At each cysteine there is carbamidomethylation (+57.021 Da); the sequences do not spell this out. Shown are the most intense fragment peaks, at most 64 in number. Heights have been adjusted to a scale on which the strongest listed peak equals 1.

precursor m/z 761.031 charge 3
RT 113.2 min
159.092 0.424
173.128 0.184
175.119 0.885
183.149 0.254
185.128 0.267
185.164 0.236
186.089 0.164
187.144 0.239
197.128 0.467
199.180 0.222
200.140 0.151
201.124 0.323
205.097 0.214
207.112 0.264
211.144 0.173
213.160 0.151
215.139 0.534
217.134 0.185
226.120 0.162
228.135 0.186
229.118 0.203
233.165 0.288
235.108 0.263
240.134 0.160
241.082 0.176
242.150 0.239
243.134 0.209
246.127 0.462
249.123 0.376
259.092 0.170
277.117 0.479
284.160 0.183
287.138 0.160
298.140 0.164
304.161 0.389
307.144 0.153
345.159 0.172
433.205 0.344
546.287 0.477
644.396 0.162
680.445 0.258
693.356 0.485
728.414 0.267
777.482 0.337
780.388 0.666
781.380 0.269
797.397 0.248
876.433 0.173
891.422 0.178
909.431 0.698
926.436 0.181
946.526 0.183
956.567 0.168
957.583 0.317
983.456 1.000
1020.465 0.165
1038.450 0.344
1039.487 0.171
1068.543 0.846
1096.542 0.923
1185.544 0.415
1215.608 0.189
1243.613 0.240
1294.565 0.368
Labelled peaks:
983.456 b9
1096.542 b10
175.119 y1
1068.543 a10
909.431 y7
780.388 y6
215.139 IE-CO internal
693.356 y5
277.117 FE internal
546.287 y4
197.128 a2
1185.544 y9
304.161 y2
249.123 FE-CO internal
433.205 y3
207.112 b2-H2O
235.108 SF internal
183.149 LP-CO internal
797.397 b7
1243.613 b11
243.134 IE internal
1215.608 a11
926.436 b8
891.422 y7-H2O
241.082 EE-H2O internal
211.144 LP internal
259.092 EE internal
1020.465 y8-H2O
287.138 y2-NH3
Candidate peptides: {"(pyro)-QLPFRGDEGIFEESFIEER": "near certain, 99%"}
Modified residues: cyclisation to pyroglutamate on the N-terminus
Molecular formula: C103H149N25O34
Calculated monoisotopic mass: 2280.0699 Da
Bonds covered: 12 of 18
Protein match: Sorting nexin-12 (SNX12, Q9UMY4)

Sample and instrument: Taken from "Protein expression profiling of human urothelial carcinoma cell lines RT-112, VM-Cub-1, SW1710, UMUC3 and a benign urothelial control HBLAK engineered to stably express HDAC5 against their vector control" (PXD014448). The sample material stems from Homo sapiens. Recorded for this sample: strain: UM-UC-3; material: cultured cells; genotype: empty vector control; health: urothelial carcinoma; medium: DMEM GlutaMAX with 10% fetal calf serum. The protein sample was treated with trypsin for digestion. Spectra were recorded on Q Exactive using HCD fragmentation.